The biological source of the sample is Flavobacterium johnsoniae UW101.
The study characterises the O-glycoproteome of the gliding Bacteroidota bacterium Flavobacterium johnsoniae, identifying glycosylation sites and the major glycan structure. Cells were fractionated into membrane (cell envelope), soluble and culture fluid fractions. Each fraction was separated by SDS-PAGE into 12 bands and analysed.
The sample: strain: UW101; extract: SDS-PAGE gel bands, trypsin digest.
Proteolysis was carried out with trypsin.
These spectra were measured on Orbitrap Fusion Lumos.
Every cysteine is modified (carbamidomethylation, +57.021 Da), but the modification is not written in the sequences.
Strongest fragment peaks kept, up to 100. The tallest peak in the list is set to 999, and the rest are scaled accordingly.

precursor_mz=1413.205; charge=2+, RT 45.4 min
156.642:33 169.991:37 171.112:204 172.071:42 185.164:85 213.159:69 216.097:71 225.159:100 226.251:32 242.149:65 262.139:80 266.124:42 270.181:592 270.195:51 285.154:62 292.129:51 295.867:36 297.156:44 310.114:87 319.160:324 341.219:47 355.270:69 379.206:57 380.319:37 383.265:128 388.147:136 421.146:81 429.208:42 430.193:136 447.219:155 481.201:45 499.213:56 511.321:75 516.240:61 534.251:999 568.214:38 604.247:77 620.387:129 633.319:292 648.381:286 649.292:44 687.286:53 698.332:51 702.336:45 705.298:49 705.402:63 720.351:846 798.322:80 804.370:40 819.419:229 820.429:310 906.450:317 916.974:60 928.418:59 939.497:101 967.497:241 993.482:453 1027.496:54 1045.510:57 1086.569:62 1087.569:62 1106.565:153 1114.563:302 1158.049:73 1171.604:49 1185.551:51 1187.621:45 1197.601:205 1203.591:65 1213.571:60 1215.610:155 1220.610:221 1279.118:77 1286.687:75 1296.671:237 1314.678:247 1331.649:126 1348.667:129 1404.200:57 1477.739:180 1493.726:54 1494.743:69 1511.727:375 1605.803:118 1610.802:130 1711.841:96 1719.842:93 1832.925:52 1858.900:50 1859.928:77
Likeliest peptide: AVVIQHGDFFTVYQNLSSVSVSQGDK
Match confidence: 0.99
Mods: none; Explained intensity: 87%; Bond coverage: 23 of 25; Source protein: Peptidase subfamily M23B-like protein (Fjoh_1067, A5FL26); Position in protein: 351-376; Species: Flavobacterium johnsoniae
Assignments:
m/z 171.112: b2
m/z 185.164: int VI-CO
m/z 213.159: int VI
m/z 216.097: int SQ
m/z 242.149: int IQ
m/z 262.139: y2
m/z 266.124: int QH
m/z 270.181: b3
m/z 292.129: int YQ
m/z 310.114: int HGD
m/z 319.160: y3
m/z 341.219: int VIQ
m/z 355.270: a4
m/z 379.206: int IQH
m/z 383.265: b4
m/z 388.147: int SQGD
m/z 429.208: y4-H2O
m/z 430.193: y4-NH3
m/z 447.219: y4
m/z 511.321: b5
m/z 516.240: y5-H2O
m/z 534.251: y5
m/z 620.387: a6
m/z 633.319: y6
m/z 648.381: b6
m/z 702.336: y7-H2O
m/z 705.402: b7
m/z 720.351: y7
m/z 819.419: y8
m/z 820.429: b8
m/z 906.450: y9
m/z 916.974: b16^2
m/z 939.497: a9
m/z 967.497: b9
m/z 993.482: y10
m/z 1086.569: a10
m/z 1087.569: a10 iso1
m/z 1106.565: y11
m/z 1114.563: b10
m/z 1158.049: y21^2
m/z 1187.621: a11
m/z 1197.601: b11-H2O
m/z 1203.591: y12-NH3
m/z 1213.571: y22-NH3^2
m/z 1215.610: b11
m/z 1220.610: y12
m/z 1286.687: a12
m/z 1296.671: b12-H2O
m/z 1314.678: b12
m/z 1331.649: y13-NH3
m/z 1348.667: y13
m/z 1404.200: prec-H2O^2
m/z 1477.739: b13
m/z 1493.726: y14-H2O
m/z 1511.727: y14
m/z 1605.803: b14
m/z 1610.802: y15
m/z 1711.841: y16
m/z 1719.842: b15
m/z 1832.925: b16
m/z 1858.900: y17